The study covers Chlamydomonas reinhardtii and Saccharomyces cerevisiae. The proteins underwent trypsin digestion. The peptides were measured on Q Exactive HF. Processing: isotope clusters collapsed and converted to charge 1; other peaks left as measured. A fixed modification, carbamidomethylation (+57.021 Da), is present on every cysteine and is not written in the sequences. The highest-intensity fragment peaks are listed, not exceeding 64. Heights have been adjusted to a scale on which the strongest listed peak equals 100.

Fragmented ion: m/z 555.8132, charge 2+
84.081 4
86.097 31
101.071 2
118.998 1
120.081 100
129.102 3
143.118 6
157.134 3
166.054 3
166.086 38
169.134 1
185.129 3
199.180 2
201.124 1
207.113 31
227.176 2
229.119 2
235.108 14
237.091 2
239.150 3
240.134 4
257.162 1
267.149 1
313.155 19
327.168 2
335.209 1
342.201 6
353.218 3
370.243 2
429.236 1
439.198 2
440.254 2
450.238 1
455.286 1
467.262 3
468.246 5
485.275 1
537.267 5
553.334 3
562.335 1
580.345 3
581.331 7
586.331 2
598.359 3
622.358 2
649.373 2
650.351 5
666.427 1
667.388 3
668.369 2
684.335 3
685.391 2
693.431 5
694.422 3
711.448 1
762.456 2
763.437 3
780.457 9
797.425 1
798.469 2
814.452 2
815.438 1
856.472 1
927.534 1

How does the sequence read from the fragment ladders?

The precursor ion (m/z 555.8132, charge 2+) has a neutral mass of 1109.612 Da.

b ions, from the N-terminus, starting at a proton (1.007):
b2 257.162: +256.155 = a gap that may be K + Q (this step gives no order)
b3 370.243: +113.081 = L/I
b4 485.275: +115.032 = D
b5 598.359: +113.084 = L/I
b6 711.448: +113.089 = L/I
b7 798.469: +87.021 = S
Difference between MH+ less water and the last b ion: 294.14 = tentatively F + F

Together the steps give (256.155 Da)LDLLS(294.14 Da), with each open stretch written as its mass. L = Leu or Ile.

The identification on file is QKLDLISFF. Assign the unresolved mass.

256.155: QK, 256.154 by calculation
294.14: FF, 294.137 by calculation
Calculated mass 1109.612 Da; observed 1109.612 Da.

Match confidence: 0.99
Matched peaks: {"84.081": "immonium K-NH3", "86.097": "immonium L/I", "101.071": "a1+", "120.081": "immonium F", "166.086": "y1+", "199.180": "int LI-CO", "201.124": "int IS", "207.113": "int SF-CO", "227.176": "int LI", "229.119": "int LD", "235.108": "int SF", "239.150": "b2-H2O+", "240.134": "b2-NH3+", "257.162": "b2+", "313.155": "y2+", "342.201": "int LDL", "353.218": "b3-NH3+", "370.243": "b3+", "429.236": "int DLIS", "455.286": "int LDLI", "467.262": "b4-H2O+", "468.246": "b4-NH3+", "485.275": "b4+", "580.345": "b5-H2O+", "581.331": "b5-NH3+", "598.359": "b5+", "693.431": "b6-H2O+", "694.422": "b6-NH3+", "711.448": "b6+", "780.457": "b7-H2O+", "798.469": "b7+", "927.534": "b8-H2O+"}